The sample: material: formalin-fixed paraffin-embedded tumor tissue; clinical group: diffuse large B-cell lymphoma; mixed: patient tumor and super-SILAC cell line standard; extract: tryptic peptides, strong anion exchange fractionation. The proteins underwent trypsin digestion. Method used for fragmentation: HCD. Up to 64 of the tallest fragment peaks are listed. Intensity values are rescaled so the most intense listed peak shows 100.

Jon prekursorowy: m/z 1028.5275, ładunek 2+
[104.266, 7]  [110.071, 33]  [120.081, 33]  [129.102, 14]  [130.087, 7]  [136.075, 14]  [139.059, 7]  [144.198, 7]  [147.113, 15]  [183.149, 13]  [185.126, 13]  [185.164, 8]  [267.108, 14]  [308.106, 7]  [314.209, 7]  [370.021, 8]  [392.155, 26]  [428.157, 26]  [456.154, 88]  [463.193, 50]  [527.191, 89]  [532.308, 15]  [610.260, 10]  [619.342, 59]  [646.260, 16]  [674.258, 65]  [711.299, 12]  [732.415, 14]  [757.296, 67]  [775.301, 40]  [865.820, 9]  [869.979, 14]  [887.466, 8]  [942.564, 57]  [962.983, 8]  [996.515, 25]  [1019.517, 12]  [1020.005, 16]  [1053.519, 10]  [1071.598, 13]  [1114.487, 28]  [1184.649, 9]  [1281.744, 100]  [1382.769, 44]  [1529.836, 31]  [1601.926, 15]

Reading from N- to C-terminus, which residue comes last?
Residue: lysine (K).

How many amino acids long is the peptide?
A total of 18 residues.

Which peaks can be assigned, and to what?
- 147.113: y1 +K
- 532.308: y5
- 619.342: y6 +S
- 732.415: y7 +L
- 942.564: y9 +PL
- 1071.598: y10 +E
- 1281.744: y12 +PL
- 1382.769: y13 +T
- 1529.836: y14 +F
- 456.154: b3 +(ac)-M(ox)EH
- 527.191: b4 +A
- 674.258: b5 +F
- 775.301: b6 +T
- 1114.487: b9 +PLE
- 129.102: y1-H2O
- 130.087: y1-NH3
- 392.155: b3-CH4SO
- 463.193: b4-CH4SO
- 610.260: b5-CH4SO
- 757.296: b6-H2O
- 428.157: a3
- 646.260: a5
- 1019.517: p-H2O 2+
- 1020.005: p-NH3 2+
- 267.108: internal EH
- 314.209: internal LLS
- 110.071: imm H
- 120.081: imm F

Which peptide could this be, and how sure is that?
(ac)-M(ox)EHAFTPLEPLLSTGNLK 0.99

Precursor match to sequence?
Calculated m/z: 1028.5246; error: +2.8 ppm.

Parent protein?
Thiamine pyrophosphokinase 1 (TPK1, Q9H3S4), residues 1 to 18.

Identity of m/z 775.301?
For m/z 775.301, the assignment is b6: the first 6 residues (MEHAFT), charge 1+.

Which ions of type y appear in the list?
y1, y5, y6, y7, y9, y10, y12, y13 and y14.